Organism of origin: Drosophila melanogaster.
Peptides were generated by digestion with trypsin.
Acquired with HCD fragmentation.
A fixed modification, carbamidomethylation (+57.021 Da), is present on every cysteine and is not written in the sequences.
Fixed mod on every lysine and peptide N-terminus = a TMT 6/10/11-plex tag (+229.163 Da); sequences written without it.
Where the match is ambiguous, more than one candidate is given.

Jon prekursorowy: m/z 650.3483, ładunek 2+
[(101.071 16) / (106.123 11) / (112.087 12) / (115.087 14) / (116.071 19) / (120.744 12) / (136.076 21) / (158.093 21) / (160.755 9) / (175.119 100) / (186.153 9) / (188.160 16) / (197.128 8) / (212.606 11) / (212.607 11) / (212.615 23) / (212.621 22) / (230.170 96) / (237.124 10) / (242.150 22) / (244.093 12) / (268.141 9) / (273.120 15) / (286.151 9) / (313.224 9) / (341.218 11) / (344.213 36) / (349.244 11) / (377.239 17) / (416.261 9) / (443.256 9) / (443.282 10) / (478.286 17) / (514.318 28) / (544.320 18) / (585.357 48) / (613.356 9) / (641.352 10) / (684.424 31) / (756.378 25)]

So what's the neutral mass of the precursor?
Multiplying (m/z − 1.00728) by 2 gives a neutral mass of 1298.682 Da.

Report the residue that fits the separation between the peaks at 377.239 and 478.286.
Observed difference: 101.047. Matching residue: threonine (T). Residue mass: 101.048.

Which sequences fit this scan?
FTYDQIQR, 99%

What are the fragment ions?
101.071 is immonium Q, 112.087 is immonium R-NH3, 136.076 is immonium Y, 158.093 is y_1-NH3, 175.119 is y_1, 230.170 is whole tag, 286.151 is y_2-NH3, 349.244 is a_1, 377.239 is b_1, 416.261 is y_3, 478.286 is b_2, 544.320 is y_4, 613.356 is a_3, 641.352 is b_3, 756.378 is b_4

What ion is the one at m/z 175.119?
The peak at m/z 175.119 belongs to y_1, i.e. the last residue (R), charge 1+.

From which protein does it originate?
Akirin (akirin, Q9VS59), residues 184 to 191.

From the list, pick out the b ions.
b1, b2, b3 and b4.